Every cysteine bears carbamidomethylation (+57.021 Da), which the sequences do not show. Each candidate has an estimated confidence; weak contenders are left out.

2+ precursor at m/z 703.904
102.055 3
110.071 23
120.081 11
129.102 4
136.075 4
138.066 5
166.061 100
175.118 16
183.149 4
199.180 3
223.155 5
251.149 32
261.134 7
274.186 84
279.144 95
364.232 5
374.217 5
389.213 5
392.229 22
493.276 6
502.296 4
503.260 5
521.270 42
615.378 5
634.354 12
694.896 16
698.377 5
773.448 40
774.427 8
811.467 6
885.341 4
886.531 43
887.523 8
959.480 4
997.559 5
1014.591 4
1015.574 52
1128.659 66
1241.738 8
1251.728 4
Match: (+27.99)-HILELASILDVR (0.90)
Share of listed intensity explained: 92%
Backbone bonds with an ion: 10 of 11
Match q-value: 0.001
Order taken from the database: A6-S7
Matched peaks:
* 102.055 = immonium E
* 110.071 = immonium H
* 138.066 = a1
* 166.061 = b1
* 175.118 = y1
* 251.149 = a2
* 261.134 = b2-H2O
* 274.186 = y2
* 279.144 = b2
* 364.232 = a3
* 374.217 = b3-H2O
* 389.213 = y3
* 392.229 = b3
* 493.276 = a4
* 502.296 = y4
* 503.260 = b4-H2O
* 521.270 = b4
* 615.378 = y5
* 634.354 = b5
* 694.896 = precursor-H2O 2+
* 773.448 = y7
* 886.531 = y8
* 887.523 = y8 M+1
* 997.559 = y9-H2O
* 1015.574 = y9
* 1128.659 = y10
* 1241.738 = y11

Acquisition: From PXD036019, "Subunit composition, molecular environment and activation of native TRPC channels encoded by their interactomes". The study's record names Mus musculus and Rattus norvegicus. Proteins were proteolysed with trypsin.